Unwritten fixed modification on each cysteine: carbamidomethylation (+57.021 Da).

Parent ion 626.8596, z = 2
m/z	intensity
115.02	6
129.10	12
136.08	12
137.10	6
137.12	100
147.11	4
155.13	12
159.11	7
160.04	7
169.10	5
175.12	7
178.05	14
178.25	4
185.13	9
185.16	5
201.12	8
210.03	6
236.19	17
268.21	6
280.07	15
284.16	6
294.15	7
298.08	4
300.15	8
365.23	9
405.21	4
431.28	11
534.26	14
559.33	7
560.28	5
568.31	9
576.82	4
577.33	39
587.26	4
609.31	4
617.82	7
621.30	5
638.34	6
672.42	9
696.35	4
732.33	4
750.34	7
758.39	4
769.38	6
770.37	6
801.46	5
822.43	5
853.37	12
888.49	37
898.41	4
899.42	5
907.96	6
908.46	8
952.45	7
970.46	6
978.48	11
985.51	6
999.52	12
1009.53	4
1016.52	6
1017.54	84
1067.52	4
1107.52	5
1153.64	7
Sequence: VK[+8.0142]ESEIQYLK[+8.0142] [very high]
Precursor mass error: +0.1 ppm; Backbone bonds with an ion: 9 of 9; Protein: Myosin phosphatase Rho-interacting protein (MPRIP, Q6WCQ1); Taxon: Homo sapiens; Measured neutral mass: 1251.705 Da
Annotated peaks:
115.02	6	?
129.10	12	?
136.08	12	immonium Y
137.10	6	?
137.12	100	y1-H2O
147.11	4	?
155.13	12	y1
159.11	7	?
160.04	7	?
169.10	5	?
175.12	7	?
178.05	14	?
178.25	4	?
185.13	9	?
185.16	5	?
201.12	8	?
210.03	6	?
236.19	17	b2
268.21	6	y2
280.07	15	?
284.16	6	?
294.15	7	?
298.08	4	?
300.15	8	?
365.23	9	b3
405.21	4	int IQY
431.28	11	y3
534.26	14	int EIQY
559.33	7	y4
560.28	5	?
568.31	9	y9-H2O^2+
576.82	4	?
577.33	39	y9^2+
587.26	4	?
609.31	4	?
617.82	7	?
621.30	5	?
638.34	6	?
672.42	9	y5
696.35	4	?
732.33	4	?
750.34	7	?
758.39	4	?
769.38	6	?
770.37	6	?
801.46	5	y6
822.43	5	?
853.37	12	?
888.49	37	y7
898.41	4	?
899.42	5	?
907.96	6	?
908.46	8	?
952.45	7	?
970.46	6	?
978.48	11	?
985.51	6	b8
999.52	12	y8-H2O
1009.53	4	?
1016.52	6	?
1017.54	84	y8
1067.52	4	?
1107.52	5	?
1153.64	7	y9

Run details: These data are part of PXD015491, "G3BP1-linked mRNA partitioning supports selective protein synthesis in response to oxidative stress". In terms of species, the sample is from Homo sapiens. The study asks how the stress granule nucleator G3BP1 partitions mRNAs and proteins under arsenite-induced oxidative stress in prostate cancer PC-3 cells. For proteomics, APEX proximity labelling compared heavy SILAC cells expressing APEX-G3BP1 with light SILAC cells expressing empty APEX vector, with or without arsenite. Biotinylated proteins were pulled down with streptavidin and the light and heavy samples were mixed per run. Conditions of this sample: strain: PC-3; material: cells; extract: streptavidin pull-down of APEX-biotinylated proteins; silac mix: light empty-vector APEX control and heavy APEX-G3BP1. Protein cleavage by trypsin. MS2 spectra: HCD, acquired on Orbitrap Fusion Lumos.